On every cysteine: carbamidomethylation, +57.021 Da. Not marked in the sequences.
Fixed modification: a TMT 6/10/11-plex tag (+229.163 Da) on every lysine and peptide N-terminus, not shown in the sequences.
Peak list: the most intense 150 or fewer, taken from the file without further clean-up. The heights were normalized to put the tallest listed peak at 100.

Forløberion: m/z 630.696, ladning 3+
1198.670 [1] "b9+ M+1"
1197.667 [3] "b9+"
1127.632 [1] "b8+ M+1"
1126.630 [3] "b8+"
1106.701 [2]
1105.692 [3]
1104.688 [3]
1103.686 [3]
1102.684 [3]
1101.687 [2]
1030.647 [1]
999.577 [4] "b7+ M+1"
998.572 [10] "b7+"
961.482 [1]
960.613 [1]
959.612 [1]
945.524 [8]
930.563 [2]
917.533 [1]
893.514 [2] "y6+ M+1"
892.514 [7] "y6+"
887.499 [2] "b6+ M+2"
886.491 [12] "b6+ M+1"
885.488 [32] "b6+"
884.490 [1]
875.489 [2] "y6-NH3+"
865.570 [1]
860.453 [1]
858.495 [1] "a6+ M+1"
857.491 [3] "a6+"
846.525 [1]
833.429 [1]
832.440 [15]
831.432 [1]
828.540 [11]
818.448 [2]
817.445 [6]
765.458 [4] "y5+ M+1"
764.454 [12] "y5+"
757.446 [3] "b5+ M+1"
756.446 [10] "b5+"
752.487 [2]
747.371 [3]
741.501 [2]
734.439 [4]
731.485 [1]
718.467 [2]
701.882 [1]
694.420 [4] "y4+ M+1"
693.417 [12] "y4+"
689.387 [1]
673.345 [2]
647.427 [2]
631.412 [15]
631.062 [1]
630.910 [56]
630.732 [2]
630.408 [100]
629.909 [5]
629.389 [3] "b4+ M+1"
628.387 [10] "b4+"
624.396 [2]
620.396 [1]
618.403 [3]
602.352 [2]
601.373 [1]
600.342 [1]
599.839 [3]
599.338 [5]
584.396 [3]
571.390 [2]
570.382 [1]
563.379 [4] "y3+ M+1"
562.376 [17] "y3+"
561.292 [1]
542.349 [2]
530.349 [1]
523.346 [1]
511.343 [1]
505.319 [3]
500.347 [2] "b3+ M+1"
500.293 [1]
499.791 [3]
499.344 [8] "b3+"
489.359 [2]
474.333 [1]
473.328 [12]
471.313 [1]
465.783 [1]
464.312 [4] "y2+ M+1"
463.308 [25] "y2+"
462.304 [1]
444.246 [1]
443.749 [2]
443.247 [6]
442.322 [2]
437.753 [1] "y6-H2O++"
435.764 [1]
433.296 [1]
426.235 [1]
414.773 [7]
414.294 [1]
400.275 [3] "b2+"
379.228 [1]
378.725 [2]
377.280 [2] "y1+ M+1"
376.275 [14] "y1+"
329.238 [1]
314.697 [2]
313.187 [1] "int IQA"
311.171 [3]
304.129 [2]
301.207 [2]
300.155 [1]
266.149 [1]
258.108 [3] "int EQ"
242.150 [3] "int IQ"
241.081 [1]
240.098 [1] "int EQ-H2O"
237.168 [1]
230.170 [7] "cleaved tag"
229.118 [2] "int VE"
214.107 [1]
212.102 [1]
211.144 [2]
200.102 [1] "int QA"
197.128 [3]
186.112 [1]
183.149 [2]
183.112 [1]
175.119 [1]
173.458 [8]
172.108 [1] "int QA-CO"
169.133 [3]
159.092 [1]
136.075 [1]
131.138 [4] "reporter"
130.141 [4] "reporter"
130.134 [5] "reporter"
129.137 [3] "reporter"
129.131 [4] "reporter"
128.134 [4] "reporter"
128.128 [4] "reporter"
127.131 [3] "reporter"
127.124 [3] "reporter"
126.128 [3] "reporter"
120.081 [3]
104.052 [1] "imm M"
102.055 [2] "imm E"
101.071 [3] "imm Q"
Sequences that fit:
1) GIVEQEIQAMVSK [99%]
PTMs: only the fixed ones
Elemental formula: C77[13C]8H146N18[15N]2O25S
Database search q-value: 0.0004
Protein: Huntingtin (HTT, P42858)
Observed mass: 1889.066 Da
Order taken from the database: G1-I2

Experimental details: The sample under study is from Homo sapiens. Sample conditions: material: sperm from semen; clinical group: normal. The peptides come from proteins digested with trypsin. Setup: Orbitrap Fusion, HCD.